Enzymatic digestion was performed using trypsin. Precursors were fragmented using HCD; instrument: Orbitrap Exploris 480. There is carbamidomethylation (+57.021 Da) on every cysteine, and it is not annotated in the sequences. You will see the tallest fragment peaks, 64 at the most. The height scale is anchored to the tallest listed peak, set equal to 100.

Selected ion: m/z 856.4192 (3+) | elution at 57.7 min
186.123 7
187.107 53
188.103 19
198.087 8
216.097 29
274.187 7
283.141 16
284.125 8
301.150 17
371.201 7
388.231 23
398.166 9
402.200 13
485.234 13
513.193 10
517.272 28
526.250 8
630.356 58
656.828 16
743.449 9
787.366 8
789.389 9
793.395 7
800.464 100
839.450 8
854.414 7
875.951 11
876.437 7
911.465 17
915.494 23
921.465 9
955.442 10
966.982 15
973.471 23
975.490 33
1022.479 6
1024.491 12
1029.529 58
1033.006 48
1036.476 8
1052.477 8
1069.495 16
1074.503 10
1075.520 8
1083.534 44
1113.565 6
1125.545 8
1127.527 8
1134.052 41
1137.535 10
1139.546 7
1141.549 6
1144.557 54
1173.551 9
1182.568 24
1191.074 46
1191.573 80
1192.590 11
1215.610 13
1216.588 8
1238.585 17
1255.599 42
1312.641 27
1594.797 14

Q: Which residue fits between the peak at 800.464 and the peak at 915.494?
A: Gap of 115.030 observed, consistent with residue mass 115.027 for aspartate (D).

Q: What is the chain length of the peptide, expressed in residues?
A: Residue count: 24.

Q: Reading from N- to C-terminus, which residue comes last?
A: Arginine, written R.

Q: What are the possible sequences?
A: SVNTTDQARPANPADNDGIIENVR [99%]

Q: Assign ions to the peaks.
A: 274.187 y2 | 388.231 y3 | 517.272 y4 | 630.356 y5 | 743.449 y6 | 800.464 y7 | 915.494 y8 | 1029.529 y9 | 1144.557 y10 | 1215.610 y11 | 1312.641 y12 | 656.828 y12 2+ | 1594.797 y15 | 875.951 y16 2+ | 911.465 y17 2+ | 975.490 y18 2+ | 1033.006 y19 2+ | 1083.534 y20 2+ | 1134.052 y21 2+ | 1191.074 y22 2+ | 187.107 b2 | 301.150 b3 | 402.200 b4 | 973.471 b9 | 1141.549 b11 | 1255.599 b12 | 371.201 y3-NH3 | 1127.527 y10-NH3 | 789.389 y15-NH3 2+ | 966.982 y18-NH3 2+ | 1024.491 y19-NH3 2+ | 1125.545 y21-NH3 2+ | 1182.568 y22-NH3 2+ | 283.141 b3-H2O | 284.125 b3-NH3 | 485.234 b5-H2O | 1238.585 b12-NH3 | 1113.565 a11 | 188.103 NT-CO internal | 198.087 NT-H2O internal | 216.097 NT internal | 398.166 NPAD internal | 513.193 PADND internal | 1191.573 y22 2+ iso1

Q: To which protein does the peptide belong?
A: DUF1415 domain-containing protein (Rmet_0870, Q1LQ20), residues 2 to 25.

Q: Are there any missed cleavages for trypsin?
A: None present.